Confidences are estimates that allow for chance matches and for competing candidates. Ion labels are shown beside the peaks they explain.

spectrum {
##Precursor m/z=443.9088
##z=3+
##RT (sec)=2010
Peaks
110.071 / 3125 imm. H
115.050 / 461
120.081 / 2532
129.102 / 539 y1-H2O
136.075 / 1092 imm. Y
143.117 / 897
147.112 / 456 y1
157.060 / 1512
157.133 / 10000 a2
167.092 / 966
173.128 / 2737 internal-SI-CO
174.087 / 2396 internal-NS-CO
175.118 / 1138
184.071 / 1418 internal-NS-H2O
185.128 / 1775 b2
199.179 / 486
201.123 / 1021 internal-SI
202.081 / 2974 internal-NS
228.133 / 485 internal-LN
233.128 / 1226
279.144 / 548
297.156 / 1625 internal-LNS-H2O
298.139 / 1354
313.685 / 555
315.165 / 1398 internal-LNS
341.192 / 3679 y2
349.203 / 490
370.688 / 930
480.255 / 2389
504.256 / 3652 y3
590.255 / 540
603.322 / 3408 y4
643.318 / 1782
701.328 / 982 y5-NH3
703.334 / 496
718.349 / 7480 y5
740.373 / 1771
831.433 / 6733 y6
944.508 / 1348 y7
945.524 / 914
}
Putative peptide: ALNSIIDVYH[+57.0215]K
Probability: 90%
Alternative assignments: none
Mods: carbamidomethylation on H10; Theoretical neutral mass: 1328.7089 Da; Matched intensity: 74%; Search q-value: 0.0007; From protein: Protein S100-A8 (S100A8, P05109); Position in protein: 8-18; Observed mass: 1328.705 Da

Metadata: The study's record names Mycobacterium tuberculosis and Homo sapiens. Proteomic survey of sputum and blood plasma from people with active tuberculosis, latent tuberculosis and healthy individuals, aiming to find biomarkers that distinguish infection outcomes. The protease here was trypsin. How were the spectra acquired? On Q Exactive, using HCD.